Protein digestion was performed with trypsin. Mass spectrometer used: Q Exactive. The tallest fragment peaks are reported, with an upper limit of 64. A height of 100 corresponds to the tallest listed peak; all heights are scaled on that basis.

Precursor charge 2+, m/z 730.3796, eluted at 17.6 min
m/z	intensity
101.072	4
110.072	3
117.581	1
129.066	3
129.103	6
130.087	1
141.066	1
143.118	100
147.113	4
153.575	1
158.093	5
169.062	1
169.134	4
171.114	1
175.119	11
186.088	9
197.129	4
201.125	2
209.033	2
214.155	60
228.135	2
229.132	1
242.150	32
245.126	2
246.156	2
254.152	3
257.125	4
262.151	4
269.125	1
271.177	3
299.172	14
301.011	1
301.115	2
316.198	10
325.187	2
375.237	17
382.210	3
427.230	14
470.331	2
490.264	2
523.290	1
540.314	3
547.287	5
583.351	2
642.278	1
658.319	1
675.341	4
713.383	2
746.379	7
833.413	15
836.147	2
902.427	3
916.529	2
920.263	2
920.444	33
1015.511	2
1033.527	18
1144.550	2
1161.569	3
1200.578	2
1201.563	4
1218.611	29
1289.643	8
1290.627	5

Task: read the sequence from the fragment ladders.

The precursor ion (m/z 730.3796, charge 2+) has a neutral mass of 1458.745 Da.

y ladder as read from the C-terminus, with water plus a proton (19.018) as the base:
y1 175.119: +156.101 = R
y2 262.151: +87.032 = S
y3 375.237: +113.086 = L/I
y4 490.264: +115.027 = D
y5 547.287: +57.023 = G
y6 675.341: +128.054 = Q
y7 746.379: +71.038 = A
y8 833.413: +87.034 = S
y9 920.444: +87.031 = S
y10 1033.527: +113.083 = L/I
y12 1218.611: +185.084 = possibly A + N, or G + Q (order not shown)
y13 1289.643: +71.032 = A
From the end of the y ladder to the whole peptide (MH+): 170.11 = possibly A + V, or G + L/I (order not shown)

b series from the N-terminal end, starting value H+ (1.007):
b? 171.114: +170.107 = possibly A + V, or G + L/I (order not shown)
b? 242.150: +71.036 = A
b? 299.172: +57.022 = G
b? 427.230: +128.058 = Q
b? 540.314: +113.084 = L/I

What the steps support is (170.107 Da)AGQLSSAQGDLSR; they leave the rest open. L stands for leucine or isoleucine, which have the same mass.

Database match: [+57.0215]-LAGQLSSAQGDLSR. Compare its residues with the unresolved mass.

170.107 = [+57.0215]-L (calculated 170.106)
Calculated mass 1458.743 Da; observed 1458.745 Da.

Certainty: highly likely
Fragment ions:
ion	m/z
imm(Q)	101.072
AG internal	129.066
a_1	143.118
y_1-17	158.093
b_1	171.114
y_1	175.119
GQ internal	186.088
LS internal	201.125
a_2	214.155
b_2	242.150
y_2-17	245.126
AGQ internal	257.125
y_2	262.151
a_3	271.177
b_3	299.172
QGD internal	301.115
y_3	375.237
b_4	427.230
y_4	490.264
b_5-17	523.290
b_5	540.314
y_5	547.287
y_6-17	658.319
y_6	675.341
y_7	746.379
y_8	833.413
y_9-18	902.427
y_9	920.444
y_10-18	1015.511
y_10	1033.527
y_11-17	1144.550
y_12	1218.611
y_13	1289.643